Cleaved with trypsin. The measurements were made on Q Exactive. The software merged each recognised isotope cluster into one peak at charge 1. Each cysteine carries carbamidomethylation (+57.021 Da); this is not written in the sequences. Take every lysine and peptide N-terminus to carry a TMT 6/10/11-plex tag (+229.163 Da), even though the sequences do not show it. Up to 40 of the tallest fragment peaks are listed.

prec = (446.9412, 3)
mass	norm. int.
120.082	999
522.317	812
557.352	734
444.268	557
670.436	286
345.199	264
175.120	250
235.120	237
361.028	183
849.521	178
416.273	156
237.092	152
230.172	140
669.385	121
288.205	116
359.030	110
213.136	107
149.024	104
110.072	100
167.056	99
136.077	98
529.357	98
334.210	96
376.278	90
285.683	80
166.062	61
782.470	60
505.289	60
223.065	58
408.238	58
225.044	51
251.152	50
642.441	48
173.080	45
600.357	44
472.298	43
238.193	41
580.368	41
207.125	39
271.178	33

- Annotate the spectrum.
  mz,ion
110.072,imm H
120.082,imm F
175.120,y1
207.125,internal PH-CO
213.136,y3++
230.172,whole tag
235.120,internal PH
251.152,internal HL
271.178,y2-NH3
288.205,y2
345.199,b1
408.238,y3-NH3
416.273,a2
444.268,b2
505.289,y4-NH3
522.317,y4
529.357,a3
557.352,b3
642.441,a4
669.385,y5
670.436,b4
782.470,y6

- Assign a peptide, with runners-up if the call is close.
  DVILFPHLR, 0.99

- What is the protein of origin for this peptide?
  Lysine--tRNA ligase (lysS, Q0KCG3), residues 503 to 511.